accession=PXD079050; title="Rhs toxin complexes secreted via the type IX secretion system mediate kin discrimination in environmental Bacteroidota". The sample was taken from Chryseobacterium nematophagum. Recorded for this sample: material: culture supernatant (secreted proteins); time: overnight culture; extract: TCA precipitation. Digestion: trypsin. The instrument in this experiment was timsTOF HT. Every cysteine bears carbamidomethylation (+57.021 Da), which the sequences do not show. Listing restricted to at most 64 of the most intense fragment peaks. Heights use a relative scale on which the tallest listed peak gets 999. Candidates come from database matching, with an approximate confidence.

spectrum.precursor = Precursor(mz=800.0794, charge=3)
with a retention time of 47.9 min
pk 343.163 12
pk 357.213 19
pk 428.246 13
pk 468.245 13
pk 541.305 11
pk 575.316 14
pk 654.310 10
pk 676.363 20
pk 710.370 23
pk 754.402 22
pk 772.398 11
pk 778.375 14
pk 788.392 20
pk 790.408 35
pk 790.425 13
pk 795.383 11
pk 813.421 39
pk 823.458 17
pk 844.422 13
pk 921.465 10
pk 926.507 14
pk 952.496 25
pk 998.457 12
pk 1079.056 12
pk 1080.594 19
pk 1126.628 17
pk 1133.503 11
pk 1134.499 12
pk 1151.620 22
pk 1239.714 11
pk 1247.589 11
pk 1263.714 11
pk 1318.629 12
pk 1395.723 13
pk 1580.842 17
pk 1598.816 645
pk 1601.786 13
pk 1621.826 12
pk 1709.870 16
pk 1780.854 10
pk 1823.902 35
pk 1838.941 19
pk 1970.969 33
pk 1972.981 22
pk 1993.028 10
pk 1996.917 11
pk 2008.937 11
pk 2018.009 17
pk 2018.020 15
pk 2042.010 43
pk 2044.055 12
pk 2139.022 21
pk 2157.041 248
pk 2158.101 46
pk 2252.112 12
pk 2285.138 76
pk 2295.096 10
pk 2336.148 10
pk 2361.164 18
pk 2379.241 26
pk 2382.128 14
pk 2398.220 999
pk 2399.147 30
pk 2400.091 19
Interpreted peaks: 357.213 = b3, 428.246 = b4, 468.245 = y4, 575.316 = b5, 710.370 = y6, 754.402 = y13(2+), 788.392 = b14(2+), 823.458 = y7, 952.496 = y8, 1080.594 = y9, 1134.499 = b10, 1151.620 = y10, 1247.589 = b11, 1318.629 = b12, 1709.870 = y15, 1823.902 = y16, 1970.969 = y17, 2018.009 = b18, 2042.010 = y18, 2139.022 = y19-18, 2157.041 = y19, 2252.112 = b20, 2285.138 = y20, 2398.220 = prec
Suggested sequence: LKDAFNSDNEIAKEIIESYAK - secure
Modified residues: none
Molecular formula: C106H168N26O37
Calculated monoisotopic mass: 2397.2064 Da
Bonds covered: 16 of 20
Protein: Bifunctional aconitate hydratase 2/2-methylisocitrate dehydratase (D1632_00965, A0A3M7LES2)
Taxon: Chryseobacterium nematophagum
Order not shown by the fragments: S7-D8, N9-E10, I16-E17, Y19-A20